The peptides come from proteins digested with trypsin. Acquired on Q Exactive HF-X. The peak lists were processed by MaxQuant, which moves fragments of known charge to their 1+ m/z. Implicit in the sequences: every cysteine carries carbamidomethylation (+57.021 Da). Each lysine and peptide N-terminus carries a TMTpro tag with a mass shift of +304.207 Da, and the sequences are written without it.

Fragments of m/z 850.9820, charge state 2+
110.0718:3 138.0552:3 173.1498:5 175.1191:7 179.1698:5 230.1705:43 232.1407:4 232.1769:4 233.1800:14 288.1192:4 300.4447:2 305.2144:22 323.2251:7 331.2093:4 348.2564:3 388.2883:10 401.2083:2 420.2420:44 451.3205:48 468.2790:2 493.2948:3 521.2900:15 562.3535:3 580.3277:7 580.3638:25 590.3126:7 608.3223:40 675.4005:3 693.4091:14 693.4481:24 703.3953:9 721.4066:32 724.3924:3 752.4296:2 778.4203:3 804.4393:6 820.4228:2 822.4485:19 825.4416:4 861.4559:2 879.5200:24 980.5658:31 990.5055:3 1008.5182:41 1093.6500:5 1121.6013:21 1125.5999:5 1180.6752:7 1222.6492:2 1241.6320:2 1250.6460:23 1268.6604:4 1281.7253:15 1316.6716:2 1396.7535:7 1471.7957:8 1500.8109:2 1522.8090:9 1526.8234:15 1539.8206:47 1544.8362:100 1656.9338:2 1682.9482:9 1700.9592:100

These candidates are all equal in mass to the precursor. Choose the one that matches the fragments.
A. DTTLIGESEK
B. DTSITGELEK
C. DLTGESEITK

Candidate B, DTSITGELEK. The matched b and y ions number 8 for A, 16 for B and 5 for C.

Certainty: 99%
Ions assigned: 288.1192: int TGE, 305.2144: cleaved tag, 420.2420: b(1), 451.3205: y(1), 493.2948: a(2), 521.2900: b(2), 562.3535: y(2)-H2O, 580.3277: a(3), 580.3638: y(2), 590.3126: b(3)-H2O, 608.3223: b(3), 693.4091: a(4), 693.4481: y(3), 703.3953: b(4)-H2O, 721.4066: b(4), 804.4393: b(5)-H2O, 822.4485: b(5), 879.5200: y(5), 980.5658: y(6), 990.5055: b(7)-H2O, 1008.5182: b(7), 1093.6500: y(7), 1121.6013: b(8), 1180.6752: y(8), 1222.6492: a(9), 1250.6460: b(9), 1281.7253: y(9), 1700.9592: precursor